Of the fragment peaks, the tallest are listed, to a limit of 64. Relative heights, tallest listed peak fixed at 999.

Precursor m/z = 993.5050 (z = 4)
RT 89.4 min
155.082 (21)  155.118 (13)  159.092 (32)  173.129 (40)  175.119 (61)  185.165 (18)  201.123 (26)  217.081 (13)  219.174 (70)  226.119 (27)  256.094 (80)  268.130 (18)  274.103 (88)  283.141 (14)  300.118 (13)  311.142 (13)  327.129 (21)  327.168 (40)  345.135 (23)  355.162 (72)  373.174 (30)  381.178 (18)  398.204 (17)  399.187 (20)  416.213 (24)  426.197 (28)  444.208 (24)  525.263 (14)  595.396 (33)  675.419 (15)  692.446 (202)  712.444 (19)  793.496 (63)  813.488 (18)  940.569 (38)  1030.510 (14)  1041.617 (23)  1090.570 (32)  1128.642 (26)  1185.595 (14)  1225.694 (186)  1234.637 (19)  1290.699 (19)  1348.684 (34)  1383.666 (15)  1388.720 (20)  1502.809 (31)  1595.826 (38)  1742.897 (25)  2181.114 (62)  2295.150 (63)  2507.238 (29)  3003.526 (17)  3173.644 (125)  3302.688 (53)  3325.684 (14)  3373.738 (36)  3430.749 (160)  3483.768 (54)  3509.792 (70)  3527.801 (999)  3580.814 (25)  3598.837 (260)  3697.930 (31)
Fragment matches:
* 175.119 = y1+ +R
* 595.396 = y5+
* 692.446 = y6+ +P
* 793.496 = y7+ +T
* 940.569 = y8+ +F
* 1041.617 = y9+ +T
* 1128.642 = y10+ +S
* 1225.694 = y11+ +P
* 1502.809 = y14+ +GGY
* 2295.150 = y20+
* 2507.238 = y22+ +PD
* 1388.720 = y24++ +LR
* 3003.526 = y26+ +LN
* 3173.644 = y28+ +GL
* 3302.688 = y29+ +E
* 3373.738 = y30+ +A
* 3430.749 = y31+ +G
* 3527.801 = y32+ +P
* 3598.837 = y33+ +A
* 3697.930 = y34+ +V
* 274.103 = b3+ +GDT
* 373.174 = b4+ +V
* 444.208 = b5+ +A
* 1030.510 = b20++
* 1185.595 = b22++ +FY
* 675.419 = y6-NH3+
* 3509.792 = y32-H2O+
* 3580.814 = y33-H2O+
* 256.094 = b3-H2O+
* 355.162 = b4-H2O+
* 426.197 = b5-H2O+
* 416.213 = a5+
* 155.082 = PG internal
* 173.129 = TV-CO internal
* 201.123 = TV internal
* 217.081 = DT internal
* 226.119 = APG internal
* 311.142 = FY internal
Suggested sequence: GDTVAPGAEGLLNLRPDDFVFYVGGYPSTFTPPPLLR with a sodium ion in place of a proton (+21.982 Da) (unlocalised) (90%)
Source protein: Laminin subunit alpha-5 (LAMA5, O15230)
Taxon: Homo sapiens
Precursor neutral mass: 3969.991 Da

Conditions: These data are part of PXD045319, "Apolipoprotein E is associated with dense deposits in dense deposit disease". This one is from Homo sapiens. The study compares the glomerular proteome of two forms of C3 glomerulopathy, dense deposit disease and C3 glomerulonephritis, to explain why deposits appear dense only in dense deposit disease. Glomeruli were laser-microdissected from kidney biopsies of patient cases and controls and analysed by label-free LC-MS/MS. Sample details: material: laser-microdissected glomeruli (FFPE kidney biopsy); clinical group: dense deposit disease. Proteins were subjected to digestion with trypsin.